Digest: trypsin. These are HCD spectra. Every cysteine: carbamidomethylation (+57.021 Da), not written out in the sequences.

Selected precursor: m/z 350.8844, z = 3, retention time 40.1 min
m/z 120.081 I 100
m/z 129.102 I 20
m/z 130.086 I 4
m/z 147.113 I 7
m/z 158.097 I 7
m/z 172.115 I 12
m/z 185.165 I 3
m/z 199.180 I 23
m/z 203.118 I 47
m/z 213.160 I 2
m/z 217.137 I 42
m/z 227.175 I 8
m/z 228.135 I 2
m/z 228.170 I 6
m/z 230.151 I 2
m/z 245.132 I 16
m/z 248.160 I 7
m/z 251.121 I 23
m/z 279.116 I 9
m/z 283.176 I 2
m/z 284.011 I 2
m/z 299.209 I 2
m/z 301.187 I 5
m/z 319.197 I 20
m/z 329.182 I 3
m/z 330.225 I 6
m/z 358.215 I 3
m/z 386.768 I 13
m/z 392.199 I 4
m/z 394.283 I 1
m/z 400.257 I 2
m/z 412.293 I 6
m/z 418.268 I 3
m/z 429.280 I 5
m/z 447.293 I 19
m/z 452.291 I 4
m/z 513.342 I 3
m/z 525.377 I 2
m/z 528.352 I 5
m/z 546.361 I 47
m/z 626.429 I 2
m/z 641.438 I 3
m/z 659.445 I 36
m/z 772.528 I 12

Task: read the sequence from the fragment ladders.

Precursor at m/z 350.8844 and 3+, hence neutral mass 1049.631 Da.

y series | from C-terminus | start H2O + H+ (19.018):
y1 147.113: +128.095 = K
y2 248.160: +101.047 = T
y3 319.197: +71.037 = A
y4 447.293: +128.096 = K
y5 546.361: +99.068 = V
y6 659.445: +113.084 = L/I
y7 772.528: +113.083 = L/I
Last y ion to MH+: 278.11 = possibly F + M

The b series is read from the N-terminus and starts from a proton (1.007):
b2 279.116: +278.109 = possibly D + Y, or F + M
b3 392.199: +113.083 = L/I

What the steps support is [278.109]LLVKATK; they leave the rest open. Mass does not tell L from I, so L stands for either.

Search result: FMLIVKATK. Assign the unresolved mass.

278.109 = FM (calculated 278.109)
The peptide's calculated mass is 1049.631 Da.

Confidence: 0.99
Marked peaks: y1 at 147.113 | y2 at 248.160 | y3 at 319.197 | y4 at 447.293 | y5 at 546.361 | y6 at 659.445 | y6++ at 330.225 | y7 at 772.528 | y7++ at 386.768 | y8++ at 452.291 | b2 at 279.116 | b3 at 392.199 | y1-H2O at 129.102 | y1-NH3 at 130.086 | y2-H2O at 230.151 | y3-H2O at 301.187 | y4-H2O at 429.280 | y5-H2O at 528.352 | y6-H2O at 641.438 | b6-NH3++ at 358.215 | a2 at 251.121 | int(IV-CO) at 185.165 | int(LI-CO) at 199.180 | int(IV) at 213.160 | int(ML-CO) at 217.137 | int(LI) at 227.175 | int(VK) at 228.170 | int(ML) at 245.132 | int(VKA) at 299.209 | int(VKAT) at 400.257 | int(IVKA) at 412.293 | immonium F at 120.081